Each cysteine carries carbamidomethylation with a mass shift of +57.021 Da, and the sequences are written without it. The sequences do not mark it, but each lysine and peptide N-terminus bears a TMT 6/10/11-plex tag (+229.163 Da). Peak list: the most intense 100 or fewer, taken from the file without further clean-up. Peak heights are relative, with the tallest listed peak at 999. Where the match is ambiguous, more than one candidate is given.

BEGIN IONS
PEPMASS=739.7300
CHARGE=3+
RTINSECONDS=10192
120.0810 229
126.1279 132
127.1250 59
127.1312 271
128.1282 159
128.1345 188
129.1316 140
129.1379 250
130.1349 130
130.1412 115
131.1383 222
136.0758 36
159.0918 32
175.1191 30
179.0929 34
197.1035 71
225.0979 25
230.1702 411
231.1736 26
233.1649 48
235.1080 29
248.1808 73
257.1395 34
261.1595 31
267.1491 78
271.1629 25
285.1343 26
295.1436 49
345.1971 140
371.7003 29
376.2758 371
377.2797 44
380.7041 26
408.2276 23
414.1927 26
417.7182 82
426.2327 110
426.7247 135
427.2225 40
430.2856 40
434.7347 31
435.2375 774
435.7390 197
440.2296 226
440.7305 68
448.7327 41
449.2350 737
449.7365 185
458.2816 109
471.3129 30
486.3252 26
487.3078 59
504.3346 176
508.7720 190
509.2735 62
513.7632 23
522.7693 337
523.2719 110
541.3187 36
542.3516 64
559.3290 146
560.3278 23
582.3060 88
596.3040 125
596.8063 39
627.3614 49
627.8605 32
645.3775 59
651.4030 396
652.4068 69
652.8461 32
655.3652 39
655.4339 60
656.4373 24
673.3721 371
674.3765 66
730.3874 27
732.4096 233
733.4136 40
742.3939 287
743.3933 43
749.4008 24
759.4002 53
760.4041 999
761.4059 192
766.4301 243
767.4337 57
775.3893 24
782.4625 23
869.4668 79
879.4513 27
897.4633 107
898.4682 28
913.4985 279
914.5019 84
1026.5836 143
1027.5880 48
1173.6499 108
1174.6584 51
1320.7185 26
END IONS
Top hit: DLTNSHFFLFDFQK 99%
Mods: only the fixed ones
Monoisotopic mass: 2216.1672 Da
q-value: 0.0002
From protein: Ribosomal RNA-processing protein 8 (RRP8, O43159)
Protein positions: 418-431
Organism: Homo sapiens
Residues whose order the peaks leave open: none
Fragment matches: imm. F (120.0810) | reporter ion (126.1279) | reporter ion (127.1250) | reporter ion (127.1312) | reporter ion (128.1282) | reporter ion (128.1345) | reporter ion (129.1316) | reporter ion (129.1379) | reporter ion (130.1349) | reporter ion (130.1412) | reporter ion (131.1383) | internal SH-CO (197.1035) | internal SH (225.0979) | whole tag (230.1702) | whole tag iso1 (231.1736) | internal FL-CO (233.1649) | internal HF-CO (257.1395) | internal FL (261.1595) | internal FF-CO (267.1491) | internal HF (285.1343) | internal FF (295.1436) | b1 (345.1971) | y1 (376.2758) | y1 iso1 (377.2797) | internal FFL (408.2276) | a2 (430.2856) | b6-H2O++ (440.2296) | b6-H2O++ iso1 (440.7305) | b6++ (449.2350) | b6++ iso1 (449.7365) | b2 (458.2816) | y2-H2O (486.3252) | y2-NH3 (487.3078) | y2 (504.3346) | b7-H2O++ (513.7632) | b7++ (522.7693) | b7++ iso1 (523.2719) | b3-H2O (541.3187) | b3 (559.3290) | b3 iso1 (560.3278) | b8++ (596.3040) | b8++ iso1 (596.8063) | a4 (645.3775) | y3 (651.4030) | y3 iso1 (652.4068) | b9++ (652.8461) | b4-H2O (655.3652) | b4 (673.3721) | b4 iso1 (674.3765) | a5 (732.4096) | a5 iso1 (733.4136) | b5-H2O (742.3939) | b5-H2O iso1 (743.3933) | y4-NH3 (749.4008) | b5 (760.4041) | b5 iso1 (761.4059) | y4 (766.4301) | y4 iso1 (767.4337) | a6 (869.4668) | b6-H2O (879.4513) | b6 (897.4633) | b6 iso1 (898.4682) | y5 (913.4985) | y5 iso1 (914.5019) | y6 (1026.5836) | y6 iso1 (1027.5880) | y7 (1173.6499) | y7 iso1 (1174.6584) | y8 (1320.7185)

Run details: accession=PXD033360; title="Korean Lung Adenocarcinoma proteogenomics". The sample under study is from Homo sapiens. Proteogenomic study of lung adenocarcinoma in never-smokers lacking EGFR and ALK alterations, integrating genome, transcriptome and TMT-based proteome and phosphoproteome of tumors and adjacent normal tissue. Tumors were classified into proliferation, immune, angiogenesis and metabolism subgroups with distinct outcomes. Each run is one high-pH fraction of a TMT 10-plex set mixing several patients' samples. Sample conditions: material: lung tissue; clinical group: never-smoker lung adenocarcinoma without EGFR or ALK alteration; extract: tryptic peptides, high-pH reversed-phase fraction, global proteome; fraction: 19. Peptides were produced with trypsin as the protease. The spectra come from Q Exactive, and fragmentation was by HCD.